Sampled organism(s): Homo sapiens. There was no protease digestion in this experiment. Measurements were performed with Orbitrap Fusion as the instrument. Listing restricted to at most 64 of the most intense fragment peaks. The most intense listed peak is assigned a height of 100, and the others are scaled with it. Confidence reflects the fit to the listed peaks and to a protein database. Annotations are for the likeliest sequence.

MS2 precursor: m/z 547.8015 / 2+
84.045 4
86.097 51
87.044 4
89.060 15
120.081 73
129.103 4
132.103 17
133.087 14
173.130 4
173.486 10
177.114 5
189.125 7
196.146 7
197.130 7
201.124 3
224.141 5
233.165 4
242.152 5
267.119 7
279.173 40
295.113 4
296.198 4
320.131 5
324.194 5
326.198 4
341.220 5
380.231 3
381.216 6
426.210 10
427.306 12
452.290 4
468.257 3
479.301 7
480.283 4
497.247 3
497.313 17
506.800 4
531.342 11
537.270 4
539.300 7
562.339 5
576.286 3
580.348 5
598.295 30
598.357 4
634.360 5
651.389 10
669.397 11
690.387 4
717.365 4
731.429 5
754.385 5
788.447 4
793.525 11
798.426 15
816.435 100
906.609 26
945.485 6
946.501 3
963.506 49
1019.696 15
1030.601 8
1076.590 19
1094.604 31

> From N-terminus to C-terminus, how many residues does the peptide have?
It has 10 residues.

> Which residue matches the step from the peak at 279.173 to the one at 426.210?
The difference is 147.037, which corresponds to methionine (M) with oxidation, residue mass 147.035.

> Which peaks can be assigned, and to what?
132.103 y1 +I, 279.173 y2 +F, 426.210 y3 +M[Oxidation], 497.247 y4 +A, 598.295 y5 +T, 754.385 y7 +GV, 242.152 b2 +QL, 341.220 b3 +V, 497.313 b5 +GV, 598.357 b6 +T, 669.397 b7 +A, 816.435 b8 +M[Oxidation], 963.506 b9 +F, 690.387 y7-CH4SO, 224.141 b2-H2O, 324.194 b3-NH3, 380.231 b4-H2O, 381.216 b4-NH3, 479.301 b5-H2O, 480.283 b5-NH3, 580.348 b6-H2O, 651.389 b7-H2O, 798.426 b8-H2O, 945.485 b9-H2O, 1094.604 p, 173.130 VT-CO internal, 201.124 VT internal, 267.119 M[Oxidation]F-CO internal, 295.113 M[Oxidation]F internal, 320.131 TAM[Oxidation] internal, 84.045 Q-NH3 immonium, 86.097 L/I immonium, 120.081 F immonium

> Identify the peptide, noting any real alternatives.
QLVGVTAM[Oxidation]FI (prob. 0.99)